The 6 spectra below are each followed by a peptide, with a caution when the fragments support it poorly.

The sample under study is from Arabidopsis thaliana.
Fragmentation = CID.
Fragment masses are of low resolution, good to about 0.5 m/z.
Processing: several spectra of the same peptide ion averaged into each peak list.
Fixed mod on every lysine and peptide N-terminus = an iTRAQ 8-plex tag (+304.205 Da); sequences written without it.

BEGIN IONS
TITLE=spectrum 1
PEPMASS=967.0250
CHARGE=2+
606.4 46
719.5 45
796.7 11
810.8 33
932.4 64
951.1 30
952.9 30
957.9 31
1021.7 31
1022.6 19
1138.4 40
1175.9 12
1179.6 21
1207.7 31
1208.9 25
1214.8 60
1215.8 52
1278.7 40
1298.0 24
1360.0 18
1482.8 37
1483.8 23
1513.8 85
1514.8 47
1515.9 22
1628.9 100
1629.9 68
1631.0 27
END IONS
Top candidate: DWLSTNWAGFK
ID confidence: almost certain, 99%
Runners-up: n/a
Molecular formula: C77[13C]14H133N21[15N]2O23
Cleavages seen: 7 of 10
Fragment ions:
y10	1513.8
y8	1214.8
y8 M+1	1215.8
y10 M+1	1514.8
b2	606.4
b3	719.5
b8	1278.7
b10	1482.8
b6	1021.7
b7	1207.7
precursor-H2O²⁺	957.9
b7 M+1	1208.9
b10 M+1	1483.8
a7	1179.6
b6 M+1	1022.6

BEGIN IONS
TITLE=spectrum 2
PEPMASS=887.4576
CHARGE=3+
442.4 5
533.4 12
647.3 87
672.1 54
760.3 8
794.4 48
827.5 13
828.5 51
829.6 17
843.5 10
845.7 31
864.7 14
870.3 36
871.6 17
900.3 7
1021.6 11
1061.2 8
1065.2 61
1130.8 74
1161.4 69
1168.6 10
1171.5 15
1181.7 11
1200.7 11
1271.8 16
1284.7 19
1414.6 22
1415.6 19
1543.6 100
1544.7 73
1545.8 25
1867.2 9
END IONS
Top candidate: DILSIPVSAAAFDYVFDMEPR
ID confidence: highly likely, 90%
Runners-up: n/a
Molecular formula: C115[13C]7H186N27[15N]O36S
Cleavages seen: 9 of 20
Protein's organism: Arabidopsis thaliana
Fragment ions:
y5	647.3
b18²⁺	1130.8
b17²⁺	1065.2
b11²⁺	672.1
b5-H2O	828.5
y6	794.4
b5-H2O M+1	829.6
b10	1271.8
y9	1171.5
b2	533.4
b9	1200.7
b15	1867.2

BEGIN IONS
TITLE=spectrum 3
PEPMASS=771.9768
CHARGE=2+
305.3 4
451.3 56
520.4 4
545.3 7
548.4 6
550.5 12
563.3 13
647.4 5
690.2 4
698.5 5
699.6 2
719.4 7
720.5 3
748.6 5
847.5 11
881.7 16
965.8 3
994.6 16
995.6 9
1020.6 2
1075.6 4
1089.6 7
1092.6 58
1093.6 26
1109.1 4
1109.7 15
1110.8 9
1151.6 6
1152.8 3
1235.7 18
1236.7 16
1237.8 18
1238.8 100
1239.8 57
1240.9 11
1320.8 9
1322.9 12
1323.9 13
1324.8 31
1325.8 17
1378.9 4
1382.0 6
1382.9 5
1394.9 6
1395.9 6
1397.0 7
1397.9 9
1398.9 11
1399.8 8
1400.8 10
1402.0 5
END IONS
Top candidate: GGGSVIAFVK
ID confidence: more likely than not, 70%
Runners-up: n/a
Fragment ions:
b9	1092.6
y1	451.3
b9 M+1	1093.6
y5	881.7
b4	563.3
y2	550.5
b4-H2O	545.3
b9-NH3	1075.6

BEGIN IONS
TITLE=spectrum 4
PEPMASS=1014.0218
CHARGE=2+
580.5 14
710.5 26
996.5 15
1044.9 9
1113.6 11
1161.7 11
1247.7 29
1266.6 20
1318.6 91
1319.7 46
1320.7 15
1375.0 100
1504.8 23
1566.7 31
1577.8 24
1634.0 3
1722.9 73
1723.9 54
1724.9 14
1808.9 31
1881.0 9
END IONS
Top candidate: AFADASMNTAYEK
ID confidence: highly likely, 90%
Runners-up: n/a
Molecular formula: C75[13C]14H139N21[15N]2O28S
Cleavages seen: 4 of 12
Protein's organism: Arabidopsis thaliana
Fragment ions:
y9	1318.6
y9 M+1	1319.7
y8	1247.7
y11	1504.8
b10-H2O	1266.6
y2	580.5
y12-H2O	1634.0

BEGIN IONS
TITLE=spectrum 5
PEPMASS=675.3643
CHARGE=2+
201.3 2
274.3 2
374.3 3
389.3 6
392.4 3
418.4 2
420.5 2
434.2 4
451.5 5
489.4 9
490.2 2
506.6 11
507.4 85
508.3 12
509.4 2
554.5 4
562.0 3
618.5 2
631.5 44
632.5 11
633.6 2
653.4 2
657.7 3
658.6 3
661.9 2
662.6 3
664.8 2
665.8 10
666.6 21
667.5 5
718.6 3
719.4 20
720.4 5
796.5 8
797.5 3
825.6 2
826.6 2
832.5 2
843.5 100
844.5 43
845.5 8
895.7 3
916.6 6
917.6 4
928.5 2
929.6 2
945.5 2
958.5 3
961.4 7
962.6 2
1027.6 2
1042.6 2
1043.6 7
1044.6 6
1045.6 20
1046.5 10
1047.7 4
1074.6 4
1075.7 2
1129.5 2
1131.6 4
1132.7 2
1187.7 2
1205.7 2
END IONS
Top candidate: SDPDLETLR
ID confidence: almost certain, 98%
Runners-up: n/a
Molecular formula: C50[13C]7H96N15[15N]O21
Cleavages seen: 5 of 8
Protein's organism: Arabidopsis thaliana
Fragment ions:
y7	843.5
b2	507.4
y5	631.5
y7 M+1	844.5
precursor-H2O²⁺	666.6
b4	719.4
b2 M+1	508.3
y5 M+1	632.5
b2-H2O	489.4
b6	961.4
y3	389.3
b4 M+1	720.4
y8	958.5
b1	392.4
b6 M+1	962.6
b5	832.5

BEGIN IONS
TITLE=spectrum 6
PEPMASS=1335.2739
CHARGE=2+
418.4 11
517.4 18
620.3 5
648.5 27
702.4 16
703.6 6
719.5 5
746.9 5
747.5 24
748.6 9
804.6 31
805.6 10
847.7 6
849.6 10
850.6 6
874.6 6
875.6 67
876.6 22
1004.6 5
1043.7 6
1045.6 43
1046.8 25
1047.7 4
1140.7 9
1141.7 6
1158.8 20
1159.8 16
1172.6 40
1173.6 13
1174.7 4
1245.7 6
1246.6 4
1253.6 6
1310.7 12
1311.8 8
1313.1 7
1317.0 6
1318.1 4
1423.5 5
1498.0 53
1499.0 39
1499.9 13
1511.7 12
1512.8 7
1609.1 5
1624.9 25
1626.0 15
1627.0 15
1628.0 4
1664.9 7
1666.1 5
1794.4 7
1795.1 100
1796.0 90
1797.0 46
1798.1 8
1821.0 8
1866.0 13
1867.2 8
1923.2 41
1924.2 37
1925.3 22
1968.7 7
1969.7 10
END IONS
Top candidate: LVMVGAPAEPLELPVFPLIFGR
ID confidence: almost certain, 99%
Runners-up: n/a
Molecular formula: C121[13C]7H205N28[15N]O30S
Cleavages seen: 12 of 21
Protein's organism: Arabidopsis thaliana
Fragment ions:
y16	1795.1
y16 M+1	1796.0
b6	875.6
y13	1498.0
y9	1045.6
y18	1923.2
b9	1172.6
y13 M+1	1499.0
y18 M+1	1924.2
b5	804.6
b3	648.5
b13	1624.9
y9 M+1	1046.8
b4	747.5
b6 M+1	876.6
y10	1158.8
b2	517.4
y10 M+1	1159.8
y6	702.4
b13 M+1	1626.0
y17	1866.0
b9 M+1	1173.6
b1	418.4
y7	849.6
b5 M+1	805.6
b4 M+1	748.6
y10-H2O	1140.7
y17 M+1	1867.2
b15	1821.0
y6 M+1	703.6
b8	1043.7
a6	847.7
y7 M+1	850.6
y14-H2O	1609.1
a4	719.5